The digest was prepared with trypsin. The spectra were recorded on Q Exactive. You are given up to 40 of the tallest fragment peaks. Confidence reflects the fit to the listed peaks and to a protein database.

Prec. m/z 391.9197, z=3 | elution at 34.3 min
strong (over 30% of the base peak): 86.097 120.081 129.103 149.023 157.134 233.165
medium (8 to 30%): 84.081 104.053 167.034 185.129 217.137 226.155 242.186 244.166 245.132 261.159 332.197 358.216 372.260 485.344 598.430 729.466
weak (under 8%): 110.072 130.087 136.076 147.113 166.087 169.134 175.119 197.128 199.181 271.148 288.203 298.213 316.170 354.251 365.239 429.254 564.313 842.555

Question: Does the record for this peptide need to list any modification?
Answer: No modification to report.

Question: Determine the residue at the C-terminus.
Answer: Lysine, i.e. K.

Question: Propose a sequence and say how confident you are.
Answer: FIALMLLKPK
ID confidence: 0.99
Other possibilities: none found

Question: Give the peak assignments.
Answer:
y1 +K: 147.113
y2 +P: 244.166
y3 +K: 372.260
y4 +L: 485.344
y5 +L: 598.430
y6 +M: 729.466
y6++: 365.239
y7 +L: 842.555
b2 +FI: 261.159
b3 +A: 332.197
y1-H2O: 129.103
y1-NH3: 130.087
y2-H2O: 226.155
y3-H2O: 354.251
a2: 233.165
internal IA-CO: 157.134
internal IA: 185.129
internal LM-CO: 217.137
internal LK: 242.186
internal LM: 245.132
internal IAL: 298.213
internal ALM: 316.170
internal LML: 358.216
internal IALM: 429.254
imm. K-NH3: 84.081
imm. L/I: 86.097
imm. M: 104.053
imm. F: 120.081

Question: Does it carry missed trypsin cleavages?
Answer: Missed sites: 0.